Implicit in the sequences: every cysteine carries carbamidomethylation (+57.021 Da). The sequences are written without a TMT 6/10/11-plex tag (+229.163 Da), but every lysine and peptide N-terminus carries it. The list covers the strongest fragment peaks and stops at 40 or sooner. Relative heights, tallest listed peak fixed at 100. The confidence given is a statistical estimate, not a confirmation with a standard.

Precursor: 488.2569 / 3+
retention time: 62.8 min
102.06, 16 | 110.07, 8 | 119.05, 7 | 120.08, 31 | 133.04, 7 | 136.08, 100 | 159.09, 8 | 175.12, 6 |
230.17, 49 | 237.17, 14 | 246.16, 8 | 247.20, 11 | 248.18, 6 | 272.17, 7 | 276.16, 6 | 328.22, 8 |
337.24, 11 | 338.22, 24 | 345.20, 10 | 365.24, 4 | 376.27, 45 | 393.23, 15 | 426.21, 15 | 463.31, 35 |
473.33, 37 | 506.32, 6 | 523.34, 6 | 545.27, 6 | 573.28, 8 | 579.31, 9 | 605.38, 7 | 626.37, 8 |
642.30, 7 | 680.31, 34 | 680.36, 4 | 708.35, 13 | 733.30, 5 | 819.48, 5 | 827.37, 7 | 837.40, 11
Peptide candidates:
1. YWEEYSK - high
Elemental formula: C64[13C]8H101N11[15N]2O19
Calculated monoisotopic mass: 1461.7546 Da
Share of listed intensity explained: 51%
Backbone bonds with an ion: 6 of 6
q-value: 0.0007
Species: Mus musculus
Observed mass: 1461.749 Da
Order taken from the database: none
Assignments: 102.06 imm E, 136.08 imm Y, 159.09 imm W, 230.17 tag ion, 365.24 a1+, 376.27 y1+, 393.23 b1+, 463.31 y2+, 579.31 b2+, 626.37 y3+, 680.36 a3+, 708.35 b3+, 837.40 b4+

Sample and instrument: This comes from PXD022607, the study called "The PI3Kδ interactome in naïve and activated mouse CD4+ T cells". The sample derives from Mus musculus. Conditions of this sample: material: CD4+ T cell blasts; extract: streptavidin affinity purification; mixed: p110δ-AviTag vs control pull-down, unstimulated vs TCR-stimulated. Cleavage enzyme: trypsin. How were the spectra acquired? On Q Exactive Plus, using HCD.